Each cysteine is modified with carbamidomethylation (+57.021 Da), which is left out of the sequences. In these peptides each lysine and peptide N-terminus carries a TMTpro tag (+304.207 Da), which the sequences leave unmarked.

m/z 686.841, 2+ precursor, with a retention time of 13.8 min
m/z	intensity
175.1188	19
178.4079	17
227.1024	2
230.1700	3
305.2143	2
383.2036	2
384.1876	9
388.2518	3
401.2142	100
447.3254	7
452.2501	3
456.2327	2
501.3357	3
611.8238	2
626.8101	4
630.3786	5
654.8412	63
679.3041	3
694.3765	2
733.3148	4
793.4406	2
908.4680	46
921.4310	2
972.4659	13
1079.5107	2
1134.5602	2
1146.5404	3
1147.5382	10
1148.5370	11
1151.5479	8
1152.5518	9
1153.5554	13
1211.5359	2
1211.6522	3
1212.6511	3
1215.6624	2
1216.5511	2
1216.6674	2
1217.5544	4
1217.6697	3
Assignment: M[+15.9949]IEYDPER
How sure: almost certain
Modified residues: oxidation on M1 | Calculated mass: 1371.6665 Da | Explained intensity: 70% | Order taken from the database: I2-E3, Y4-D5, P6-E7
Matched peaks:
- 175.12: y1+
- 305.21: intact tag
- 383.20: y3-H2O+
- 384.19: y3-NH3+
- 401.21: y3+
- 452.25: b1+
- 501.34: b2-CH4SO+
- 630.38: b3-CH4SO+
- 654.84: parent-CH4SO++
- 679.30: y5+
- 694.38: b3+
- 793.44: b4-CH4SO+
- 908.47: b5-CH4SO+
- 921.43: y7+
- 972.47: b5+
- 1134.56: b7-CH4SO+

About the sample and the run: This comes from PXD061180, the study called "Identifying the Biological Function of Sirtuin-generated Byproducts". Organism: Homo sapiens. Experimental condition: strain: HCT116; material: cell lysate; extract: soluble fraction after 48-58 °C heat gradient; multiplexed treatments: water control, O-acetyl-ADP-ribose, ADP-ribose, nicotinamide, NAD, AMP (1 mM each). Digest: trypsin. The fragmentation method was HCD, and the measurements were made on Orbitrap Fusion Lumos.